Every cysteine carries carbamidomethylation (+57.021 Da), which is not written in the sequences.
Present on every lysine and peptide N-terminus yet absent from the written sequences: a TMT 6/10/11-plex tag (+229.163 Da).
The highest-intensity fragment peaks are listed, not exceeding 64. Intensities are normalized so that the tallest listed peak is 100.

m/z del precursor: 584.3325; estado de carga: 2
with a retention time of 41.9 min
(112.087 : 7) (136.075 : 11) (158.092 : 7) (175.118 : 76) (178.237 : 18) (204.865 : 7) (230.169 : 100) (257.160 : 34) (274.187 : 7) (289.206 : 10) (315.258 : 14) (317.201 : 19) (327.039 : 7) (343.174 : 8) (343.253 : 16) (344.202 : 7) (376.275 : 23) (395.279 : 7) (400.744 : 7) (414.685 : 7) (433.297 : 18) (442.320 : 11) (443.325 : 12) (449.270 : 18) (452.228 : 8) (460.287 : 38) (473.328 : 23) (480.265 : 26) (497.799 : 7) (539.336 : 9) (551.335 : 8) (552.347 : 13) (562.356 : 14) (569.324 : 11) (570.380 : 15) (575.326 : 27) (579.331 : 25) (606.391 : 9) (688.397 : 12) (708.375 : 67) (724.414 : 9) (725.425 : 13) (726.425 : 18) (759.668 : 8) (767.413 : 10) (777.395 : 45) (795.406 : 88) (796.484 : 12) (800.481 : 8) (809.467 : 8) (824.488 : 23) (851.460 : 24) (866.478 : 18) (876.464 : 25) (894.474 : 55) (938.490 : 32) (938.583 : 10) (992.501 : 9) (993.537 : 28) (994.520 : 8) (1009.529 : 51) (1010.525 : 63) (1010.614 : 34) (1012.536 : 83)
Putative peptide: SYVESVVR (confidence 99%)
Chemical formula: C49[13C]4H87N12[15N]O16
Monoisotopic mass: 1166.6498 Da
Precursor error: +0.5 ppm
Matched intensity: 53%
Cleavages seen: 7 of 7
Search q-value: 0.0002
From protein: Tensin 1 (TNS1, A0ABI7Y9K7)
Protein positions: 1191-1198
Taxon: Felis catus
Precursor neutral mass: 1166.650 Da
Marked peaks: 175.118 (y_1), 274.187 (y_2), 460.287 (y_4), 688.397 (y_6), 851.460 (y_7), 317.201 (b_1), 480.265 (b_2), 579.331 (b_3), 708.375 (b_4), 795.406 (b_5), 894.474 (b_6), 993.537 (b_7), 158.092 (y_1-NH3), 257.160 (y_2-NH3), 777.395 (b_5-H2O), 876.464 (b_6-H2O), 289.206 (a_1), 551.335 (a_3), 767.413 (a_5), 866.478 (a_6), 575.326 (parent-H2O²⁺), 112.087 (imm R-NH3), 136.075 (imm Y), 230.169 (whole tag)

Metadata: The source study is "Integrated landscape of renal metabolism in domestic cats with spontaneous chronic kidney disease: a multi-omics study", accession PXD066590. This sample is of Felis catus origin. The enzyme used for digestion was trypsin. Instrument: Orbitrap Fusion Lumos.